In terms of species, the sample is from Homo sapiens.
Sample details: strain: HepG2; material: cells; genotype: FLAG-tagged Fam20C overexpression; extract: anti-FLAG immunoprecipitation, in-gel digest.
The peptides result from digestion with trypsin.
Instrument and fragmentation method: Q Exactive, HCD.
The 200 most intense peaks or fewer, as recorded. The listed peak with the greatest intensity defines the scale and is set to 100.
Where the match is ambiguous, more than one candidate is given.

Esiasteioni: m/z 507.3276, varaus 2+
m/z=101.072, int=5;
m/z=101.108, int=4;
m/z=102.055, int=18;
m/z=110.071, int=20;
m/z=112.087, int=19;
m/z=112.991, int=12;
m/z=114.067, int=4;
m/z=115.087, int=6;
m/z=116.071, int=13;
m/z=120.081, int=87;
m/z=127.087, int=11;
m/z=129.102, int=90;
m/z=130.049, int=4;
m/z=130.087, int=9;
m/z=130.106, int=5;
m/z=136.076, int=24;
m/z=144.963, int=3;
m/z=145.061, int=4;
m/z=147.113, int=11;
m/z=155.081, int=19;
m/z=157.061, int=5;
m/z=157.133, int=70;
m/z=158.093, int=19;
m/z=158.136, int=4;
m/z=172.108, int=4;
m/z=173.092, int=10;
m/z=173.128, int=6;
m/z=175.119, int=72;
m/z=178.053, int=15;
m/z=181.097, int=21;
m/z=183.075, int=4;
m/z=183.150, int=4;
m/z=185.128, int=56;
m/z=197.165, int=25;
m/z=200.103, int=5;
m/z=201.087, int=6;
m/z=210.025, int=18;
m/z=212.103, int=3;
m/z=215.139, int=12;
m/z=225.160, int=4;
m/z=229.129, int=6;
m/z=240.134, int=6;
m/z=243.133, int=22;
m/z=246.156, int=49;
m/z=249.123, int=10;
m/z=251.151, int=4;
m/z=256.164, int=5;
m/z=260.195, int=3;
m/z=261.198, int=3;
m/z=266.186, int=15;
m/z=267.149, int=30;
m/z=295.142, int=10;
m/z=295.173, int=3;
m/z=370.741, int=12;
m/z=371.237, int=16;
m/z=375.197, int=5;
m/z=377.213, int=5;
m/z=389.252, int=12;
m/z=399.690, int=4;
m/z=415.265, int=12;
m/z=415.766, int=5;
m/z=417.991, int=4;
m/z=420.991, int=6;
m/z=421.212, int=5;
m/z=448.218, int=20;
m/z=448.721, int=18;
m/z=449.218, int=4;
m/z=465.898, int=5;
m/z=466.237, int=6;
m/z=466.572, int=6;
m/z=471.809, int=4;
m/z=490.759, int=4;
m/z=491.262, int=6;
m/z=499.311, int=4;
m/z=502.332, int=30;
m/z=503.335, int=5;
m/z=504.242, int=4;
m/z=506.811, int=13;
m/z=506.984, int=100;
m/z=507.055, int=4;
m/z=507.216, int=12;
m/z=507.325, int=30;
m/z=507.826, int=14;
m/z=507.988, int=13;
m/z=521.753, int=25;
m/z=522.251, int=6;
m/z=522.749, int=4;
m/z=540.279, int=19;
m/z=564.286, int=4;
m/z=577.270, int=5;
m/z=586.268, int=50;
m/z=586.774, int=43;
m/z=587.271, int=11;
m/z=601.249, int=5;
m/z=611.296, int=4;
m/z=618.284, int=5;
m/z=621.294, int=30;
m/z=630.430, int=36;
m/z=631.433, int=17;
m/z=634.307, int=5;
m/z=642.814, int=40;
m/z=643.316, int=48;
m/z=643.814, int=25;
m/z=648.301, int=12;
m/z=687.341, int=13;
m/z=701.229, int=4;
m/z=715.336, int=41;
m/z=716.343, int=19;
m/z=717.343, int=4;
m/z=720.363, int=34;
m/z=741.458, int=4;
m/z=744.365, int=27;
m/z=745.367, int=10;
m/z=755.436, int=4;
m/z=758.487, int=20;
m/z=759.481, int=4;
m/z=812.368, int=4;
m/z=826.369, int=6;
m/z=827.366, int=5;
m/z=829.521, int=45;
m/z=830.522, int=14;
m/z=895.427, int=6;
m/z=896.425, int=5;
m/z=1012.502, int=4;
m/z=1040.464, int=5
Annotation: 175.119 y1 +R; 389.252 y3 +TI; 502.332 y4 +L; 630.430 y5 +K; 758.487 y6 +Q; 829.521 y7 +A; 415.265 y7++; 471.809 y8++ +L; 185.128 b2 +AL; 256.164 b3 +A; 158.093 y1-NH3; 371.237 y3-H2O; 741.458 y6-NH3; 370.741 y6-H2O++; 157.133 a2; 507.325 p++; 101.072 imm(Q); 101.108 imm(K); 112.087 imm(R-NH3); 158.136 a2 M+1; 415.766 y7++ M+1; 503.335 y4 M+1; 507.826 p++ M+1; 631.433 y5 M+1; 830.522 y7 M+1
Matches:
1. ALAQKLTIR (high)
PTMs: none
Molecular formula: C45H84N14O12
Theoretical neutral mass: 1012.6393 Da
Error: +1.3 ppm
Intensity explained: 27%
Cleavages seen: 7 of 8
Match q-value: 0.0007
From protein: Pachytene checkpoint protein 2 homolog (TRIP13, Q15645)
Protein's organism: Homo sapiens